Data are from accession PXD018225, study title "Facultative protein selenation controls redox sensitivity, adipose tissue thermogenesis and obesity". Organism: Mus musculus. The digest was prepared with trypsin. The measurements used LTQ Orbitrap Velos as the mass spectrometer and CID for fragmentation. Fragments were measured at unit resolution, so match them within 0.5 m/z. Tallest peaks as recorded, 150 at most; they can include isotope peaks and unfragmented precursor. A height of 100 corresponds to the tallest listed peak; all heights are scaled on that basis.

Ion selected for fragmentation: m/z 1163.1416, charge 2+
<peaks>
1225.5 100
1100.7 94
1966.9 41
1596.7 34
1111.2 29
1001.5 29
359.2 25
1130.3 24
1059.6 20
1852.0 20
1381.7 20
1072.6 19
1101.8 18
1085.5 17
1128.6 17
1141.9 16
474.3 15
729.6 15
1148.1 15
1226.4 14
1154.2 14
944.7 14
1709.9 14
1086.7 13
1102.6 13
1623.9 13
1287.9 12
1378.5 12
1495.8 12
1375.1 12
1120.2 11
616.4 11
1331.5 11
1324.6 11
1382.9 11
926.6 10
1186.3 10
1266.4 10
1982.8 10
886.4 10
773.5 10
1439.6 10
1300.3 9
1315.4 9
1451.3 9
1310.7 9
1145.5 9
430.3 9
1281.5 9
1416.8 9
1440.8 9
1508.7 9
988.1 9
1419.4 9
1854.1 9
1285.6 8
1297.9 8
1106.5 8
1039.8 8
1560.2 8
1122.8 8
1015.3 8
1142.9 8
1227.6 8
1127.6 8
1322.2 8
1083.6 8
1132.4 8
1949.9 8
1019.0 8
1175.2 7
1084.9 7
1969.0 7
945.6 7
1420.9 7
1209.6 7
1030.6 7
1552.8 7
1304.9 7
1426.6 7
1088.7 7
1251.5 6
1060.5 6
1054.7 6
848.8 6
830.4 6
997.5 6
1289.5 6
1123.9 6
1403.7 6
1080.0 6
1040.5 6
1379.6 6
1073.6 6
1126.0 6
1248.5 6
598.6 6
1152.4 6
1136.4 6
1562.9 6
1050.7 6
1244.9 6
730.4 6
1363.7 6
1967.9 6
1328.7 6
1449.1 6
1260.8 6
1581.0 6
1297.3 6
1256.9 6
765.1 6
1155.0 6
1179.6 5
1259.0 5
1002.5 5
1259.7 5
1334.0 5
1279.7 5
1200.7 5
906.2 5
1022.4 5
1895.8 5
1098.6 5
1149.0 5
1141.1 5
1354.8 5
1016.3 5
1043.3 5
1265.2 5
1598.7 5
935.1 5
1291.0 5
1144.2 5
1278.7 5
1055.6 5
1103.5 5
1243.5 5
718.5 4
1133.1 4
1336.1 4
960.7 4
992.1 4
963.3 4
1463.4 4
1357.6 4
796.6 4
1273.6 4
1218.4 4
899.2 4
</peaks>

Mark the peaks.
y3 (359.2), y4 (474.3), y7 (773.5), y8 (886.4), y10 (1128.6), y11 (1225.5), y12 (1324.6), y13 (1381.7), y14 (1495.8), y15 (1596.7), y16 (1709.9), y17 (1895.8), y18 (1982.8), b2 (430.3), b3 (616.4), b4 (729.6), b5 (830.4), b6 (944.7), b7 (1001.5), b8 (1100.7), b10 (1310.7), b11 (1439.6), b12 (1552.8), b13 (1623.9), b15 (1852.0), b16 (1966.9), y9-H2O (997.5), y13-H2O (1363.7), b6-H2O (926.6), b8-NH3 (1083.6), b9-H2O (1179.6), a8 (1072.6), p-H2O++ (1154.2), b6 M+1 (945.6), b7 M+1 (1002.5), b8 M+1 (1101.8), y11 M+1 (1226.4), b16 M+1 (1967.9)

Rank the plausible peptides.
(tmt)-ISWLTNGVPIEIALDDPSR
Confidence: confident

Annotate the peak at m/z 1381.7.
What appears at m/z 1381.7 is y13, namely the last 13 residues (GVPIEIALDDPSR), charge 1+.

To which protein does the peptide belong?
Neuronal cell adhesion molecule (Nrcam, Q810U4), residues 386 to 404.

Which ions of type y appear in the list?
y3, y4, y7, y8, y10, y11, y12, y13, y14, y15, y16, y17 and y18.